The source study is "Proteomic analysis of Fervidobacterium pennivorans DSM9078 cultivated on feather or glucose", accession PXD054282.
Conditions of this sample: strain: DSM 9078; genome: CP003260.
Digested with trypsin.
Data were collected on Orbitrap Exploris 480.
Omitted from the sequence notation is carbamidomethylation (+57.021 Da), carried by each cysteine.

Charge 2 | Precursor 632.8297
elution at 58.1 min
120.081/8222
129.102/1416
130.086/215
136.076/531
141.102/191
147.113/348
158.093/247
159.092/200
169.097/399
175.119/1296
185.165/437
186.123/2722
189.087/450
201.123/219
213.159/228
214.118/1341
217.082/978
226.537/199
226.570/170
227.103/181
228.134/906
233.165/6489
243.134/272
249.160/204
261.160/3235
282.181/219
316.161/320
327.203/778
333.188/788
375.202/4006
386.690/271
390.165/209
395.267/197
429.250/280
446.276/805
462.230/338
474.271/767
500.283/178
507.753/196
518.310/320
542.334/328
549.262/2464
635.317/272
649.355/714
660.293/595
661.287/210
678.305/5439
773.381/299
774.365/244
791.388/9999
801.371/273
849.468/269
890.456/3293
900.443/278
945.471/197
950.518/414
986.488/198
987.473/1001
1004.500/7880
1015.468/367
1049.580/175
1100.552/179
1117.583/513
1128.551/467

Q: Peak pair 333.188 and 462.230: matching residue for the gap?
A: The difference is 129.042, which corresponds to glutamate (E), residue mass 129.043.

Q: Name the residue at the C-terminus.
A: Residue: arginine (R).

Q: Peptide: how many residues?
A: Its length is 11 residues.

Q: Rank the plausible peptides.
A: FLNVIESESAR
Est. probability: 99%

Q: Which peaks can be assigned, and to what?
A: 175.119 (y1), 333.188 (y3), 462.230 (y4), 549.262 (y5), 678.305 (y6), 791.388 (y7), 890.456 (y8), 1004.500 (y9), 1117.583 (y10), 261.160 (b2), 375.202 (b3), 474.271 (b4), 158.093 (y1-17), 316.161 (y3-17), 660.293 (y6-18), 773.381 (y7-18), 774.365 (y7-17), 986.488 (y9-18), 987.473 (y9-17), 1100.552 (y10-17), 233.165 (a2), 446.276 (a4), 185.165 (VI-28 internal), 186.123 (NV-28 internal), 189.087 (ES-28 internal), 213.159 (VI internal), 214.118 (NV internal), 217.082 (ES internal), 228.134 (LN internal), 243.134 (IE internal), 327.203 (LNV internal), 120.081 (imm. F)